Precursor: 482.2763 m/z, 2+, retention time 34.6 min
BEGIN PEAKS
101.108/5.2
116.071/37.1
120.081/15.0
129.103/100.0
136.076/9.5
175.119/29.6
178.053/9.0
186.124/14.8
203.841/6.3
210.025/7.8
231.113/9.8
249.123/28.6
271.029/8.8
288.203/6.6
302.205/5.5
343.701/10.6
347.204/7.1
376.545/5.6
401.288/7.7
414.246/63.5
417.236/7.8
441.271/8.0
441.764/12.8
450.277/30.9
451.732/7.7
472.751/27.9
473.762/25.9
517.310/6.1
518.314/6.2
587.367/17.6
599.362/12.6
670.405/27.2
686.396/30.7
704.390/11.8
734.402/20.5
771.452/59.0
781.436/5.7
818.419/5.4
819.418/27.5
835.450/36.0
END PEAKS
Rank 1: KTM(+15.99)WLLR - near certain, 99%
Modified residues: oxidation on M3 | Calculated mass: 962.5372 Da | Bond coverage: 6 of 6 | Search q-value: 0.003 | Source protein: Avidin (AVD, P02701) | Residues: 118-124 | Species: Gallus gallus | Precursor neutral mass: 962.538 Da | Termini: one end was not made by the enzyme | Stretches of unproven order: none
Peak labels: 101.11: a1+ | 175.12: y1+ | 288.20: y2+ | 401.29: y3+ | 450.28: precursor-CH4SO++ | 473.76: precursor-NH3++ | 587.37: y4+ | 670.41: y5-CH4SO+ | 734.40: y5+ | 771.45: y6-CH4SO+ | 818.42: y6-NH3+ | 835.45: y6+

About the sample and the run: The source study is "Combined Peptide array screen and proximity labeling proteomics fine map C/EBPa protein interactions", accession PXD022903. Sampled organism(s): Homo sapiens. NB4 cells grown with 1 mM biotin and doxycycline for 24 h, RIPA lysis, neutravidin-agarose pulldown, LysC/trypsin digestion, C18 stage tips; Easy-nLC1200, 2 h C18 gradient, Q Exactive HF-X, DDA top20, label-free quantification. Digestion of the proteins employed trypsin. Fragmentation was carried out by HCD.